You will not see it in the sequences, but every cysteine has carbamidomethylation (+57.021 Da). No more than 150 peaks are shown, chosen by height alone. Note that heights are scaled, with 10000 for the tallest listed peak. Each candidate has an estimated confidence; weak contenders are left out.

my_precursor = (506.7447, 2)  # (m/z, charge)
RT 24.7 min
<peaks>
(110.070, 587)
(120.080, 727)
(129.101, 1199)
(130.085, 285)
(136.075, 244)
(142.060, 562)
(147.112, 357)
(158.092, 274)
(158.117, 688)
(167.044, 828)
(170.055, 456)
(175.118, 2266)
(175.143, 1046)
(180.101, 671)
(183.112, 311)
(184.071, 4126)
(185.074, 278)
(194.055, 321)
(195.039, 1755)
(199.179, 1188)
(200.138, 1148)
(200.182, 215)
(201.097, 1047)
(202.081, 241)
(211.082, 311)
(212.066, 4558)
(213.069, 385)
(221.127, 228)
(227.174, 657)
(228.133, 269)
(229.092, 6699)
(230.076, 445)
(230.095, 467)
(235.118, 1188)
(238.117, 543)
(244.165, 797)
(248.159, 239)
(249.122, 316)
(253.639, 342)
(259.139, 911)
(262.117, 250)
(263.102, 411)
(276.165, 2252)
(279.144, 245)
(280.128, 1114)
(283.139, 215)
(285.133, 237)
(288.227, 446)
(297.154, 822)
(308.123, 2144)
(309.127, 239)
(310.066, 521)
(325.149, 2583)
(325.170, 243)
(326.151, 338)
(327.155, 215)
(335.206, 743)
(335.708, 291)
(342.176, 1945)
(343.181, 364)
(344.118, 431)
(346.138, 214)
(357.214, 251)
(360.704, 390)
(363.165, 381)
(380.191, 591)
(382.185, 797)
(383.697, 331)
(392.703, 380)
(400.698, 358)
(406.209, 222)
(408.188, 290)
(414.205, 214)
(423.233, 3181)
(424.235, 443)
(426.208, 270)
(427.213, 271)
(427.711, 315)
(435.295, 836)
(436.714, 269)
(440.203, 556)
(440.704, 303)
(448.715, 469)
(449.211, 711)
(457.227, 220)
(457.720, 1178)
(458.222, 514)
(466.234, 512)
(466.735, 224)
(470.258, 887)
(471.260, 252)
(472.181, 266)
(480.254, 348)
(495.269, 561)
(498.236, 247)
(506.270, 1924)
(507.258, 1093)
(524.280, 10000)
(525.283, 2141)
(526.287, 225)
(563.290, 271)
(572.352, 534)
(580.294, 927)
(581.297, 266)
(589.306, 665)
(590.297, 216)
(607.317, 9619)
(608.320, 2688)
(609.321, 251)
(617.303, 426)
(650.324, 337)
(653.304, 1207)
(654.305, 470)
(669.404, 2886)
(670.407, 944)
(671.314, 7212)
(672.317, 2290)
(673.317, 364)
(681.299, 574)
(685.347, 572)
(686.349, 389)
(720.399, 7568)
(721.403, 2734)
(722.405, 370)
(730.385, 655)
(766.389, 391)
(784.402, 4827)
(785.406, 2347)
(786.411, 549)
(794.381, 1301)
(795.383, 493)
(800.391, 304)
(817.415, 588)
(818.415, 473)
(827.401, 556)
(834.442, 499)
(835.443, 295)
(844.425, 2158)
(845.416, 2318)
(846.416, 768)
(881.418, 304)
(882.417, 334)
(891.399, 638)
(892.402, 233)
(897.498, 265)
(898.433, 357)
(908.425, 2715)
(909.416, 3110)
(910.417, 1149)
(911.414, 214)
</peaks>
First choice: NNLM[+15.9949]TFTR (99%)
Mods: oxidation on M4
Theoretical neutral mass: 1011.4808 Da
Error: -5.8 ppm
Matched intensity: 58%
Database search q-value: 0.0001
Protein match: Phosphodiesterase (Fjoh_0351, A5FN29)
Protein positions: 115-122
Organism: Flavobacterium johnsoniae
Measured neutral mass: 1011.475 Da
Residues whose order the peaks leave open: none
Identified fragments: y4 524.28; y5-CH4SO 607.32; y6-CH4SO 720.40; y5 671.31; b2 229.09; y6 784.40; b2-NH3 212.07; y3 423.23; y6-CH4SO isotope 721.40; y5-CH4SO isotope 608.32; b3-NH3 325.15; y6 isotope 785.41; y5 isotope 672.32; y1 175.12; y2 276.17; y4 isotope 525.28; b3 342.18; y4-H2O 506.27; y5-H2O 653.30; int(NL-CO) 200.14; a2 201.10; y2-NH3 259.14; imm. F 120.08; y6 2nd isotope 786.41; y7-CH4SO 834.44; y5-H2O isotope 654.31; b2 isotope 230.10; y3 isotope 424.24; y6-H2O 766.39; y6-CH4SO++ 360.70; b2-NH3 isotope 213.07; y6++ 392.70; y6-CH4SO 2nd isotope 722.41; b3 isotope 343.18; y5 2nd isotope 673.32; y7 898.43; y4-H2O++ 253.64; b3-NH3 isotope 326.15; y7-NH3 isotope 882.42; y6-H2O++ 383.70; int(TF) 249.12; b2-H2O 211.08; y7-NH3 881.42; y7-CH4SO isotope 835.44; y1-NH3 158.09; int(NL) 228.13; b4-NH3 472.18; y5-CH4SO 2nd isotope 609.32; prec-NH3++ 498.24; int(TF-CO) 221.13; y4 2nd isotope 526.29; y3-NH3 406.21

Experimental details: The sample material stems from Flavobacterium johnsoniae UW101. Recorded for this sample: strain: UW101; material: soluble fraction; extract: SDS-PAGE gel bands, trypsin digest. The peptides result from digestion with trypsin. Spectra from Orbitrap Fusion Lumos.